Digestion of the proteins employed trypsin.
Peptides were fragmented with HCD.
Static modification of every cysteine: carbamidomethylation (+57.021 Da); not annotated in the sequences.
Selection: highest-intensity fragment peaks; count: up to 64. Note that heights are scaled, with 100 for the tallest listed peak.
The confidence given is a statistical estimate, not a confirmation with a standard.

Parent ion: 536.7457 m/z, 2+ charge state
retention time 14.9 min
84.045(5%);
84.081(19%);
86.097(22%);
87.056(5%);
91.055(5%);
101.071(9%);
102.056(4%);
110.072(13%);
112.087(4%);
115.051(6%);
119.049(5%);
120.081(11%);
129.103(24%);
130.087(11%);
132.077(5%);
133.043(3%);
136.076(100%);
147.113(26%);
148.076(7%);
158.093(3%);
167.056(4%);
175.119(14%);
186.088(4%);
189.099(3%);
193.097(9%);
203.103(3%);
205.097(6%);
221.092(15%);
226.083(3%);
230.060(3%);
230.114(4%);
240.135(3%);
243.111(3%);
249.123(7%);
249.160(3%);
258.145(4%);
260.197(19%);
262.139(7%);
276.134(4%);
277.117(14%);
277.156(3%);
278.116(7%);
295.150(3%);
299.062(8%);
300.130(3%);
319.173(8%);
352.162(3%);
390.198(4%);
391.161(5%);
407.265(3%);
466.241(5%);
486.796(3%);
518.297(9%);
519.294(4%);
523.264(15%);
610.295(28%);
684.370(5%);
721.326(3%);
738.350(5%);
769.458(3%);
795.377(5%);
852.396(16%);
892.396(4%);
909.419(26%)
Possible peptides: {"YGGGQSGFGSR": "99%"}
Calculated monoisotopic mass: 1071.4734 Da; Explained intensity: 53%; Bond coverage: 9 of 10; Residues whose order the peaks leave open: G9-S10
Marked peaks:
* 136.076 = immonium Y
* 610.295 = y6
* 909.419 = y10
* 852.396 = y9
* 221.092 = b2
* 523.264 = y5
* 175.119 = y1
* 120.081 = immonium F
* 193.097 = a2
* 101.071 = immonium Q
* 319.173 = y3
* 278.116 = b3
* 205.097 = int GF
* 115.051 = int GG
* 795.377 = y8
* 84.045 = immonium Q-NH3
* 87.056 = int GG-CO
* 738.350 = y7
* 466.241 = y4
* 186.088 = int GQ
* 892.396 = y10-NH3
* 112.087 = immonium R-NH3
* 158.093 = y1-NH3
* 243.111 = int GGQ
* 721.326 = y7-NH3
* 300.130 = int GGGQ